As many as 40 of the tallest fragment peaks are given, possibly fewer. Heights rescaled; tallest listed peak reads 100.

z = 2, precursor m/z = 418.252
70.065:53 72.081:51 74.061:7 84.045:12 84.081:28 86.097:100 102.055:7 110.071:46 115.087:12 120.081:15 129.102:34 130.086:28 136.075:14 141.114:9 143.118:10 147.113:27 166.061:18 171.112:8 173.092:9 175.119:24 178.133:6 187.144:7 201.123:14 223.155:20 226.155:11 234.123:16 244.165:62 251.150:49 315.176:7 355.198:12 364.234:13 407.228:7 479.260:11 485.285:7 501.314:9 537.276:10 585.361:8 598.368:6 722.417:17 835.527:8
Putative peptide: LHLVEPK
Confidence: very likely
Mods: none
Intensity explained: 72%
Bond coverage: 5 of 6
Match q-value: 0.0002
Protein: 26S proteasome non-ATPase regulatory subunit 4 (O17453)
Taxon: Schistosoma mansoni
Measured neutral mass: 834.489 Da
Order not shown by the fragments: V4-E5
Assigned peaks: 86.097 is Imm-L/I; 244.165 is y2; 70.065 is Imm-P; 72.081 is Imm-V; 251.150 is b2; 110.071 is Imm-H; 129.102 is y1-H2O; 84.081 is Imm-K-NH3; 130.086 is y1-NH3; 147.113 is y1; 223.155 is a2; 722.417 is y6; 364.234 is b3; 355.198 is y3-H2O; 84.045 is Imm-E-H2O; 479.260 is int. HLVE; 226.155 is y2-H2O; 585.361 is y5; 102.055 is Imm-E

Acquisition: Material from Schistosoma mansoni was analysed. Experimental condition: material: male posterior third (back end); time: adult, 45 days after mouse infection; sex: male. The protein sample was treated with trypsin for digestion.